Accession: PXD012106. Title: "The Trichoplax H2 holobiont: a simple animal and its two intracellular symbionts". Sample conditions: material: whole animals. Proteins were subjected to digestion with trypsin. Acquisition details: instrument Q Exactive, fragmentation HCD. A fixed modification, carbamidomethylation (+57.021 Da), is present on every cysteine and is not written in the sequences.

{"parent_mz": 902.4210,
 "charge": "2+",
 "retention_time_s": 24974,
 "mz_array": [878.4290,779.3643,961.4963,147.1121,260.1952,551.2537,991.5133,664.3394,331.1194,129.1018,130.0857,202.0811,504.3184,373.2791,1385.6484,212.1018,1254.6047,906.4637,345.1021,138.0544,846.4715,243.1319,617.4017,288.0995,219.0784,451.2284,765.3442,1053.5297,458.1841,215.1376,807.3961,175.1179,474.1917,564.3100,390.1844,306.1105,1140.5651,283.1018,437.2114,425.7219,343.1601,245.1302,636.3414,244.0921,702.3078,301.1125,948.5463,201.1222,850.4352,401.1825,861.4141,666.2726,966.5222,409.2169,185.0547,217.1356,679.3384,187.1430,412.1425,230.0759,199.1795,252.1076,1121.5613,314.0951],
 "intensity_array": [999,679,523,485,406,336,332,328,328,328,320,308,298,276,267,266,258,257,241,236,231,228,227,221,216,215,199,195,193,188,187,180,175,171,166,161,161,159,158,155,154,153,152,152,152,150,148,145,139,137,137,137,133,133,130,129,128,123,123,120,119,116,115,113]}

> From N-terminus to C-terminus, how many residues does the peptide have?
Residue count: 15.

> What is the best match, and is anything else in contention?
AM(ox)SIMNSFVQDIFER, probability 0.99

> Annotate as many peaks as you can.
175.1179 is y1+ | 451.2284 is y3+ | 564.3100 is y4+ | 679.3384 is y5+ | 807.3961 is y6+ | 906.4637 is y7+ | 1053.5297 is y8+ | 1140.5651 is y9+ | 1254.6047 is y10+ | 1385.6484 is y11+ | 219.0784 is b2+ | 306.1105 is b3+ | 288.0995 is b3-H2O+ | 401.1825 is b4-H2O+

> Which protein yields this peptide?
Histone H2B (TRIADDRAFT_27729, B3S2I2, Trichoplax adhaerens), residues 57 to 71.